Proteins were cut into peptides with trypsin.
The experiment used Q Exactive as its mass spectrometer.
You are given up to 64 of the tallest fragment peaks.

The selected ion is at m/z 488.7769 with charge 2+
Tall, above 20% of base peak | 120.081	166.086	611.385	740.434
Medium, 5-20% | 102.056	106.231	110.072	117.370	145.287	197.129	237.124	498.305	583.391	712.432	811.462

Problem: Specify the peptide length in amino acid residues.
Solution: Peptide length = 8 residues.

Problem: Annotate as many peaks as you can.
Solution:
- 166.09: y1
- 237.12: y2
- 498.31: b4
- 611.39: b5
- 740.43: b6
- 811.46: b7
- 583.39: a5
- 712.43: a6
- 102.06: immonium E
- 120.08: immonium F

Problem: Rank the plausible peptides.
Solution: RLEVLEAF
Confidence: 98%

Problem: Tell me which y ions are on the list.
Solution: y1 and y2.

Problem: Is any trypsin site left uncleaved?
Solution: 1 missed, following R1.